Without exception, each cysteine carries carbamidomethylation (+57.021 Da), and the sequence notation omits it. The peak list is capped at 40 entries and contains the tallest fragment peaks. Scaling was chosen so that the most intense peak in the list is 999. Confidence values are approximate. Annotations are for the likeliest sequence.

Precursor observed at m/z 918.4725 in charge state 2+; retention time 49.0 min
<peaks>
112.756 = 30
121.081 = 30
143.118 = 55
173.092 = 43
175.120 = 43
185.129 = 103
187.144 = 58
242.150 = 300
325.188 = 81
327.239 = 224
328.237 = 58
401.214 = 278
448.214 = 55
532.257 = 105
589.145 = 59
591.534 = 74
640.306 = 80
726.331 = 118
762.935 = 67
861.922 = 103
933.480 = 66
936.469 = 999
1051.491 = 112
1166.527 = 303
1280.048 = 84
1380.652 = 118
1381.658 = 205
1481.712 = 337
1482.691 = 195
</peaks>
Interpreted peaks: 175.120 is y1, 185.129 is b2, 242.150 is b3, 401.214 is y3, 532.257 is y4, 640.306 is y11++, 726.331 is y6, 861.922 is y16++, 936.469 is y8, 1051.491 is y9, 1166.527 is y10, 1380.652 is y12, 1481.712 is y13
Sequence: LAGITTLDDPLGHMPER [99%]
Mods: none
Formula: C79H130N22O26S
Intensity explained: 68%
Backbone bonds with an ion: 13 of 16
Measured neutral mass: 1834.930 Da
Residues the ladder does not order: P10-L11, G12-H13, P15-E16

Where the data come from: Biological source: Homo sapiens. Fragmentation was carried out by HCD.